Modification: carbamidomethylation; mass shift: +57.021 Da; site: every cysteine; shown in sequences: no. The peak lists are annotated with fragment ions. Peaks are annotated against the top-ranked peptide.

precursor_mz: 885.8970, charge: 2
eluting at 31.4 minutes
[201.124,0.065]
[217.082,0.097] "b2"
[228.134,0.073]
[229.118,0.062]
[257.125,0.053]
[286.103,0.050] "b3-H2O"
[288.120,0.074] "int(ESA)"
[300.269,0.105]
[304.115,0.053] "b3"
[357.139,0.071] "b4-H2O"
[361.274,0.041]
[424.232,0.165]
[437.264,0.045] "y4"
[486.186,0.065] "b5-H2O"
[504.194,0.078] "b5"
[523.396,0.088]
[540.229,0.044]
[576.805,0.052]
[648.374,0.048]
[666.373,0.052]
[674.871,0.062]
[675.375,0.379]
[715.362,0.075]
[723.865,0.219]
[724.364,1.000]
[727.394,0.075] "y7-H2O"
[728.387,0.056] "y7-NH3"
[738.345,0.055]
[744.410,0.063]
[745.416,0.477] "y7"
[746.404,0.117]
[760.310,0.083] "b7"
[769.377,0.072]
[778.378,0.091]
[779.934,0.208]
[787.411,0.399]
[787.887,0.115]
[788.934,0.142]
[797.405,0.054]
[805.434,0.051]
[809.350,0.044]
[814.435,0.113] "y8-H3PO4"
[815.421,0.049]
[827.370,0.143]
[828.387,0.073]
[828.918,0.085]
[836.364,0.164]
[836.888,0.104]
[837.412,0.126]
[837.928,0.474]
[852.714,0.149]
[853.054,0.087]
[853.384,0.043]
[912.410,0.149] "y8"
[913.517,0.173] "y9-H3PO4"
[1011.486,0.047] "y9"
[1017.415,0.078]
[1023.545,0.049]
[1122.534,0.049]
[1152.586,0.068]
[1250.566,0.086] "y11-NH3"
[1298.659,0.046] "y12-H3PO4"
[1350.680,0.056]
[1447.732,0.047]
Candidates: {"SESAEQQVS(+79.97)PPNTNAK(+4.03)": "very strong, 99%"}
Modifications: phosphorylation on S9 and a SILAC label on K16 | Chemical formula: C68H108[2H]4N21O32P | Mass error: +1.3 ppm | Share of listed intensity explained: 24% | Backbone bonds with an ion: 7 of 15 | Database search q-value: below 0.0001 | Neutral mass: 1769.779 Da | Stretches of unproven order: S1-E2, A4-E5, P10-N12, T13-K16

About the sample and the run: This sample is of Homo sapiens origin. Sample conditions: strain: Jurkat (CD22BBz CAR clone) co-incubated with NALM6; material: cells; time: 15 min co-incubation; extract: phosphopeptides (TiO2 and Fe-NTA enrichment); fraction: high pH fraction 5. Digestion of the proteins employed trypsin. Tandem mass spectra were obtained on Q Exactive HF-X by means of HCD fragmentation.